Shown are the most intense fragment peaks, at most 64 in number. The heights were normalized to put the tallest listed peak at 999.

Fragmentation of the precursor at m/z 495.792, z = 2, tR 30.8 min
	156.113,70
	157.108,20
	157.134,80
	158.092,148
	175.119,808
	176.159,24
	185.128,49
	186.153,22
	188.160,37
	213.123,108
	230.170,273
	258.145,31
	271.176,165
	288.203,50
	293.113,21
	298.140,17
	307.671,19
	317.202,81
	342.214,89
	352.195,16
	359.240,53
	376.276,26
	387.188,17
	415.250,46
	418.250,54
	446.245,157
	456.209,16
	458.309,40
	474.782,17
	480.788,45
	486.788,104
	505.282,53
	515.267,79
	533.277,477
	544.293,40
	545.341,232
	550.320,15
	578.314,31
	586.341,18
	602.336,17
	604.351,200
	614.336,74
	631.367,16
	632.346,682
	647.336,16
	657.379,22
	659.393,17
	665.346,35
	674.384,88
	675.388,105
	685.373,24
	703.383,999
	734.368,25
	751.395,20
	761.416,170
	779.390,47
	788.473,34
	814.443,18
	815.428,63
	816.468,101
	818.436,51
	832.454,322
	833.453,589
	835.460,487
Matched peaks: y1-H2O 157.108; internal AI-CO 157.134; y1-NH3 158.092; y1 175.119; internal AI 185.128; cleaved tag 230.170; internal SVA 258.145; y2-NH3 271.176; y2 288.203; b1 317.202; y3-NH3 342.214; y3 359.240; internal ESVA 387.188; a2 418.250; b2 446.245; y4 458.309; p-H2O^2 486.788; a3 505.282; b3-H2O 515.267; b3 533.277; y5 545.341; a4 604.351; b4-H2O 614.336; b4 632.346; y6 674.384; a5 675.388; b5-H2O 685.373; b5 703.383; a6 788.473; b6 816.468
Ranked matches: {"[TMT6plex]-SESVAIR": 0.99}
PTMs: a TMT 6/10/11-plex tag on the N-terminus
Monoisotopic mass: 989.5708 Da
Share of listed intensity explained: 68%
Cleavages seen: 6 of 6
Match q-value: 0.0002
Protein match: RH49330p (Sccpdh2, Q9VG81)
Stretches of unproven order: none

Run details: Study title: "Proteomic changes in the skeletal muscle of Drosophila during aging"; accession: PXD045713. Source species: Drosophila melanogaster. Protein digestion was performed with trypsin. Instrument used: Orbitrap Fusion. Fragmentation used: HCD.